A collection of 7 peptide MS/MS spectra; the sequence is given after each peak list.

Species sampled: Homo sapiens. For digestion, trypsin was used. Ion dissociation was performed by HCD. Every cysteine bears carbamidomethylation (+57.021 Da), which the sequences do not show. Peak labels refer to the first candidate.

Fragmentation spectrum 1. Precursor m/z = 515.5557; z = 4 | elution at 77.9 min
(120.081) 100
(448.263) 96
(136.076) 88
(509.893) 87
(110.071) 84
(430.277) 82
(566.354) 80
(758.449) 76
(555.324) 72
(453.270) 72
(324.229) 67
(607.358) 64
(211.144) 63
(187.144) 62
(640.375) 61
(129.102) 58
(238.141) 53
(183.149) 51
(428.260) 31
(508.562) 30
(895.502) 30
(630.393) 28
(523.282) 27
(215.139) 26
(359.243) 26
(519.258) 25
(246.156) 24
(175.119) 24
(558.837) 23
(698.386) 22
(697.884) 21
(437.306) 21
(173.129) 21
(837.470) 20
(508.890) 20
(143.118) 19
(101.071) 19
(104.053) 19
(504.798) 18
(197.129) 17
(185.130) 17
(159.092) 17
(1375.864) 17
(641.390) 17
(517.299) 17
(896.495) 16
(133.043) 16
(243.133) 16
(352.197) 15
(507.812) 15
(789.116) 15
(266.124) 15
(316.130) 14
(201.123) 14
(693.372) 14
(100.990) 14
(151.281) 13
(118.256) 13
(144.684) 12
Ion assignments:
175.119,y1 +R
246.156,y2 +A
359.243,y3 +I
430.277,y4 +A
630.393,y6 +SL
758.449,y7 +Q
895.502,y8 +H
448.263,y8^2
504.798,y9^2 +L
555.324,y10^2 +T
640.375,y12^2 +GL
697.884,y13^2 +D
211.144,b2 +IP
324.229,b3 +I
437.306,b4 +L
566.354,b5 +E
837.470,b8 +VDG
183.149,a2
173.129,int. SL-CO
185.130,int. LA
187.144,int. LT-CO
197.129,int. LT-H2O
201.123,int. SL
215.139,int. LT
243.133,int. LE
266.124,int. HQ
352.197,int. TLH
453.270,int. PILE
101.071,Imm-Q
110.071,Imm-H
698.386,y13^2 13C
Top hit: IPILEVDGLTLHQSLAIAR (high)
Error: +4.8 ppm
Explained intensity: 60%

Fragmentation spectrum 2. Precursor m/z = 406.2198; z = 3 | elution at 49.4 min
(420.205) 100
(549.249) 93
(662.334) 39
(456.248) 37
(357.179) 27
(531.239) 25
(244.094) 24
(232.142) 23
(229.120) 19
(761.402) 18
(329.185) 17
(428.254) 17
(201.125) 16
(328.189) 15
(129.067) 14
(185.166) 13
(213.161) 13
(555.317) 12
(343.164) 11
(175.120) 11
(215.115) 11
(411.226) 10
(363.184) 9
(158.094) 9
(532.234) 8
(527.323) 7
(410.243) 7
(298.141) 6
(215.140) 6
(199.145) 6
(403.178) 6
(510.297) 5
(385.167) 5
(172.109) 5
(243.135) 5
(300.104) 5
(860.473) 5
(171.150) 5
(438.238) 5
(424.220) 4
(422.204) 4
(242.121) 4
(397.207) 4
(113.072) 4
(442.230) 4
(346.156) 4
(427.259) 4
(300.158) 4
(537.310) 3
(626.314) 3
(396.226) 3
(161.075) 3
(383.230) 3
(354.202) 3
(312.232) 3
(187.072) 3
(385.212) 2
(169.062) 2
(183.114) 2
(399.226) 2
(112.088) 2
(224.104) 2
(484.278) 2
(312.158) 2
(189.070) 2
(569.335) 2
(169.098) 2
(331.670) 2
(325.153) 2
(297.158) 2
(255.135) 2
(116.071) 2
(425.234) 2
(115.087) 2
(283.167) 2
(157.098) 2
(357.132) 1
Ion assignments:
175.120,y1 +R
232.142,y2 +G
363.184,y3 +M
420.205,y4 +G
549.249,y5 +E
662.334,y6 +I
331.670,y6^2
761.402,y7 +V
860.473,y8 +V
129.067,b2 +GA
244.094,b3 +D
357.179,b4 +L
456.248,b5 +V
555.317,b6 +V
158.094,y1-NH3
215.115,y2-NH3
346.156,y3-NH3
403.178,y4-NH3
531.239,y5-H2O
438.238,b5-H2O
537.310,b6-H2O
329.185,a4
428.254,a5
527.323,a6
161.075,int. GM-CO
171.150,int. VV-CO
185.166,int. LV-CO
187.072,int. AD
189.070,int. GM
199.145,int. VV
201.125,int. DL-CO
213.161,int. LV
215.140,int. IE-CO
229.120,int. DL
243.135,int. IE
300.158,int. ADL
312.232,int. LVV
328.189,int. DLV
399.226,int. ADLV
427.259,int. DLVV
112.088,Imm-R-NH3
Top hit: GADLVVIEGMGR (high)
Error: +7.7 ppm
Explained intensity: 83%

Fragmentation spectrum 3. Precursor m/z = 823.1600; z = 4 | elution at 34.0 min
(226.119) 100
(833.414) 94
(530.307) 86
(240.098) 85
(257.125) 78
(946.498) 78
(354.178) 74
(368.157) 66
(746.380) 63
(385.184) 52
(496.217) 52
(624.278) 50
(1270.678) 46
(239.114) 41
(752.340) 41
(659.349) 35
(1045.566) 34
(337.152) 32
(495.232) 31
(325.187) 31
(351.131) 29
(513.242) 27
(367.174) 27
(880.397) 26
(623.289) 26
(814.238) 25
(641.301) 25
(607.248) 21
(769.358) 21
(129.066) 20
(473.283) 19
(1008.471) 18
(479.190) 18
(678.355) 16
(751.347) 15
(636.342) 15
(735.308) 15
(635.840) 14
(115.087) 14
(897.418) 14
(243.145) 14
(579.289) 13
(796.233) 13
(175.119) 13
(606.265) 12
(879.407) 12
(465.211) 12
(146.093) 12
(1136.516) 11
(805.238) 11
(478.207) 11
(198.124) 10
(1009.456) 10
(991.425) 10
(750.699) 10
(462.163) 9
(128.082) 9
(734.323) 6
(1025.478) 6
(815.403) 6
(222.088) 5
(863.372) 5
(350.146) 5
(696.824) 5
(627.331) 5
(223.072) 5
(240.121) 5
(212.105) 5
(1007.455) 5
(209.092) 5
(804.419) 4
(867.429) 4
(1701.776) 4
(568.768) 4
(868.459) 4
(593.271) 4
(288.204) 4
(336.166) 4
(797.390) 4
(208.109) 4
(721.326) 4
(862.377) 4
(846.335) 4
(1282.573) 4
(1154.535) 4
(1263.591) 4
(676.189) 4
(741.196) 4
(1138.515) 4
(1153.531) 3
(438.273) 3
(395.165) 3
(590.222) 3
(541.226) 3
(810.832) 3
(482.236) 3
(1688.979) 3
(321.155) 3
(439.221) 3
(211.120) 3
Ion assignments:
175.119,y1 +R
288.204,y2 +L
473.283,y4 +GQ
530.307,y5 +G
659.349,y6 +E
746.380,y7 +S
833.414,y8 +S
946.498,y9 +L
1045.566,y10 +V
1270.678,y12 +PQ
635.840,y12^2
257.125,b2 +QQ
385.184,b3 +Q
513.242,b4 +Q
641.301,b5 +Q
769.358,b6 +Q
897.418,b7 +Q
1025.478,b8 +Q
1153.531,b9 +Q
815.403,y8-H2O
627.331,y12-NH3^2
239.114,b2-H2O
240.098,b2-NH3
367.174,b3-H2O
368.157,b3-NH3
495.232,b4-H2O
496.217,b4-NH3
623.289,b5-H2O
624.278,b5-NH3
751.347,b6-H2O
752.340,b6-NH3
879.407,b7-H2O
880.397,b7-NH3
1136.516,b9-NH3
1263.591,b10-H2O
198.124,int. QP-CO
226.119,int. QP
325.187,int. PQV
354.178,int. QQP
438.273,int. PQVL
482.236,int. QQQP
579.289,int. PQQPQ
678.355,int. PQQPQV
636.342,y12^2 13C
1154.535,b9 13C
Top hit: QQQQQQQQQQQQQPQQPQVLSSEGGQLR at M+1 (fairly high)
Explained intensity: 76%

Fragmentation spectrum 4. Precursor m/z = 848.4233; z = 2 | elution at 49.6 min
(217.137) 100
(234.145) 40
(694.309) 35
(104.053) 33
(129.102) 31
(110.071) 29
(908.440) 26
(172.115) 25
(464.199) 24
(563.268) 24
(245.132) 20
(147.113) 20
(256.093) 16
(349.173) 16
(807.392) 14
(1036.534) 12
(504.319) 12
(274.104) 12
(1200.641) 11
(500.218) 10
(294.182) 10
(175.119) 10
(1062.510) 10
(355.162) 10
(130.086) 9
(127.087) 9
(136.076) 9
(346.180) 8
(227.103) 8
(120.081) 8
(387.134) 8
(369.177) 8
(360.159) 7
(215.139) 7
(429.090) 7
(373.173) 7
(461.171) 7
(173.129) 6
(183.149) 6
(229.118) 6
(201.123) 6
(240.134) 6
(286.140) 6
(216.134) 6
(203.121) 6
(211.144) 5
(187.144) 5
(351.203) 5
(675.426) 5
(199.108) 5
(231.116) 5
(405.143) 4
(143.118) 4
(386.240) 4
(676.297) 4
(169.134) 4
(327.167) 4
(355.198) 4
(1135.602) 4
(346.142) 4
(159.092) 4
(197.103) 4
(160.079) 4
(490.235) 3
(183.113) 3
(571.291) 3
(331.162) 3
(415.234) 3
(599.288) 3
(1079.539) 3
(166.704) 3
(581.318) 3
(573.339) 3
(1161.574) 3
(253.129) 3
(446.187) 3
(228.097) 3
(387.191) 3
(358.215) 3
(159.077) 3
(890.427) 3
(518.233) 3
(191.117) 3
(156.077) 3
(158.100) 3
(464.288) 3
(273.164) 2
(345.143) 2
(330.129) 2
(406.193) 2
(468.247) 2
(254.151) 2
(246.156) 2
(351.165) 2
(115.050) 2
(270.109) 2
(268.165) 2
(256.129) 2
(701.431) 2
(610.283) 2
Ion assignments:
147.113,y1 +K
234.145,y2 +S
349.173,y3 +D
464.199,y4 +D
563.268,y5 +V
694.309,y6 +M
807.392,y7 +I
908.440,y8 +T
1079.539,y9 +K[+43.0058]
245.132,b2 +ML
360.159,b3 +D
518.233,b5 +GT
129.102,y1-H2O
130.086,y1-NH3
216.134,y2-H2O
331.162,y3-H2O
446.187,y4-H2O
676.297,y6-H2O
890.427,y8-H2O
1062.510,y9-NH3
1161.574,y10-NH3
500.218,b5-H2O
599.288,b6-H2O
217.137,a2
490.235,a5
159.077,int. GT
173.129,int. TV-CO
183.113,int. TV-H2O
187.144,int. TI-CO
201.123,int. TV
203.121,int. MV-CO
215.139,int. TI
229.118,int. LD
231.116,int. MV
256.093,int. DGT-H2O
274.104,int. DGT
286.140,int. LDG
330.129,int. VDD
346.142,int. MVD
346.180,int. TIM
373.173,int. DGTV
386.240,int. K[+43.0058]TI
461.171,int. MVDD
104.053,Imm-M
Top hit: MLDGTVK[+43.0058]TIMVDDSK (high)
Error: +6.0 ppm
Explained intensity: 65%

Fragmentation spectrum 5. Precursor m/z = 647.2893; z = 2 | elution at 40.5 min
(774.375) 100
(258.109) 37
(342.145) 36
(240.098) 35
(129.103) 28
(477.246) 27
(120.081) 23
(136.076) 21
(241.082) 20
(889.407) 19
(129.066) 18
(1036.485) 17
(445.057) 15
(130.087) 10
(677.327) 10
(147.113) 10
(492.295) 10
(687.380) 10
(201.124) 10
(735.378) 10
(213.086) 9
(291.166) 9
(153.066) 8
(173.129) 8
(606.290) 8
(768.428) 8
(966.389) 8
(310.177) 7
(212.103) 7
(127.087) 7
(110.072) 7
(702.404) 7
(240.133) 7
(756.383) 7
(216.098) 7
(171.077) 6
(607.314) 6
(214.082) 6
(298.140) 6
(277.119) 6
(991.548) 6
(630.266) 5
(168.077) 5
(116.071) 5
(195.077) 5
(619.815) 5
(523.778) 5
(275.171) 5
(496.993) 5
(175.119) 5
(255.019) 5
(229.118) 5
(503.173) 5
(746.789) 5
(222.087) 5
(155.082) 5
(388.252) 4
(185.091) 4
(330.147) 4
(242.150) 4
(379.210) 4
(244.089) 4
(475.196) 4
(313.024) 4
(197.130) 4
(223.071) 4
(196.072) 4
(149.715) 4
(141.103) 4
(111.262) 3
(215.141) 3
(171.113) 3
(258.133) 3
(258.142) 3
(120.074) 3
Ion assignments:
147.113,y1 +K
291.166,y3 +GS
477.246,y4 +W
606.290,y5 +E
677.327,y6 +A
774.375,y7 +P
889.407,y8 +D
258.109,b2 +[+42.0106]-TN
129.103,y1-H2O
130.087,y1-NH3
240.098,b2-H2O
241.082,b2-NH3
503.173,b4-NH3
116.071,a1
185.091,int. DP-CO
213.086,int. DP
298.140,int. PAE
120.081,Imm-F
Top hit: [+42.0106]-TNFDPAEWGSK (high)
Error: -2.5 ppm
Explained intensity: 48%

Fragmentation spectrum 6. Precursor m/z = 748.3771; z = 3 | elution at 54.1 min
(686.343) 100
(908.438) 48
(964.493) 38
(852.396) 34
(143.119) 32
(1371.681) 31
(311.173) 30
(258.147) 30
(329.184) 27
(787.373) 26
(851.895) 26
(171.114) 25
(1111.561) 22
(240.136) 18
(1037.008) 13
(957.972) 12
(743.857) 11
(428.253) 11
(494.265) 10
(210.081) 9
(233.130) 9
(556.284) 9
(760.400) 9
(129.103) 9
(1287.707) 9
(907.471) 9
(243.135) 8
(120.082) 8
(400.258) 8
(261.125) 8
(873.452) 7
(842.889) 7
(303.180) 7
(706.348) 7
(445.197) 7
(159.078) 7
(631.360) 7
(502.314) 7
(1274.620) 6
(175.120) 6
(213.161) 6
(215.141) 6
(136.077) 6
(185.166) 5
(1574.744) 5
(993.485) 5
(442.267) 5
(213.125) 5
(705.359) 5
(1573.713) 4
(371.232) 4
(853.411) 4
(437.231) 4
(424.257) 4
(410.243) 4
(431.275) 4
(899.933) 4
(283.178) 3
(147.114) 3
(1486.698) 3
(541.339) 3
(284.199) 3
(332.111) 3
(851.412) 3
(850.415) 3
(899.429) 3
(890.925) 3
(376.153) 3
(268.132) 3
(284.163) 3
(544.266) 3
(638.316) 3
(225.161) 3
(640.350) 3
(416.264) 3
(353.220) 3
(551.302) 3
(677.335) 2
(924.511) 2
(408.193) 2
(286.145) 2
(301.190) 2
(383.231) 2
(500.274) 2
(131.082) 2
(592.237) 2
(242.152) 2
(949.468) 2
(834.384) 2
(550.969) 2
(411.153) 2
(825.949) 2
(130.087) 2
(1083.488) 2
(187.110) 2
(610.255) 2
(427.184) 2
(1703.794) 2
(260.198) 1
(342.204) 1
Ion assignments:
147.114,y1 +K
964.493,y8
1111.561,y9 +F
556.284,y9^2
1274.620,y10 +Y
1371.681,y11 +P
686.343,y11^2
1486.698,y12 +D
743.857,y12^2
787.373,y13^2 +S
851.895,y14^2 +E
908.438,y15^2 +L
957.972,y16^2 +V
993.485,y17^2 +A
1037.008,y18^2 +S
171.114,b2 +AV
258.147,b3 +S
329.184,b4 +A
428.253,b5 +V
541.339,b6 +L
130.087,y1-NH3
677.335,y11-H2O^2
842.889,y14-H2O^2
899.429,y15-H2O^2
899.933,y15-NH3^2
949.468,y16-NH3^2
240.136,b3-H2O
311.173,b4-H2O
410.243,b5-H2O
143.119,a2
120.082,Imm-F
136.077,Imm-Y
852.396,y14^2 13C
Top hit: AVSAVLESDPYFGFEEAKRK (fairly high)
Error: -7.8 ppm
Explained intensity: 67%

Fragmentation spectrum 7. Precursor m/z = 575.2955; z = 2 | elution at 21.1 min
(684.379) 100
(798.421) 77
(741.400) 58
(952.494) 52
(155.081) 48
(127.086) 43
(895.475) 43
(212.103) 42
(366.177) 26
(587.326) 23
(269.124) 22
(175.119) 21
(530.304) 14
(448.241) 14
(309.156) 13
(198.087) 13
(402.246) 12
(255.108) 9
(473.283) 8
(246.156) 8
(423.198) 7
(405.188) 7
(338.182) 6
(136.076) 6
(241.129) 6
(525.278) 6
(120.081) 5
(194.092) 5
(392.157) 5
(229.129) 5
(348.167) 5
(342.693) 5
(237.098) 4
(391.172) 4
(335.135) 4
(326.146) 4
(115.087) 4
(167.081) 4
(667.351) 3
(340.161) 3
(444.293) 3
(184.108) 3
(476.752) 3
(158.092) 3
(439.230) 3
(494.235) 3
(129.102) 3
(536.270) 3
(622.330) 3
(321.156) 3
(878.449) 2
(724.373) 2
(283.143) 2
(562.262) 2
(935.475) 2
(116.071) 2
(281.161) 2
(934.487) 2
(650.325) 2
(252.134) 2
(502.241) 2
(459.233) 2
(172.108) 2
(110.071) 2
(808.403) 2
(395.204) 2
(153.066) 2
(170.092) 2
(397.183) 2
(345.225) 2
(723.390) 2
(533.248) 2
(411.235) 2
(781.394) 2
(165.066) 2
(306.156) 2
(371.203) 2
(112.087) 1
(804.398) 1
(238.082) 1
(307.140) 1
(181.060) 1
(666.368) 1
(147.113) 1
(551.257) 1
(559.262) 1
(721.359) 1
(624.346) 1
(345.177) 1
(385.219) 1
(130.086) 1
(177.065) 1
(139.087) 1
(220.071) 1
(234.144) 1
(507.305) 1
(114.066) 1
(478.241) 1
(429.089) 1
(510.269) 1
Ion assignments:
175.119,y1 +R
246.156,y2 +A
345.225,y3 +V
402.246,y4 +G
473.283,y5 +A
530.304,y6 +G
587.326,y7 +G
684.379,y8 +P
342.693,y8^2
741.400,y9 +G
371.203,y9^2
798.421,y10 +G
895.475,y11 +P
448.241,y11^2
952.494,y12 +G
476.752,y12^2
525.278,y13^2 +P
198.087,b2 +[+43.0058]-GP
255.108,b3 +G
158.092,y1-NH3
229.129,y2-NH3
385.219,y4-NH3
667.351,y8-NH3
724.373,y9-NH3
781.394,y10-NH3
878.449,y11-NH3
935.475,y12-NH3
237.098,b3-H2O
391.172,b5-H2O
170.092,a2
127.086,int. PG-CO
155.081,int. PG
212.103,int. GPG
252.134,int. PGP
269.124,int. GPGG
309.156,int. PGPG
340.161,int. PGGAG
366.177,int. PGPGG
423.198,int. PGGPGG
439.230,int. PGGAGV
112.087,Imm-R-NH3
Top hit: [+43.0058]-GPGPGGPGGAGVAR (fairly high)
Error: +6.8 ppm
Explained intensity: 83%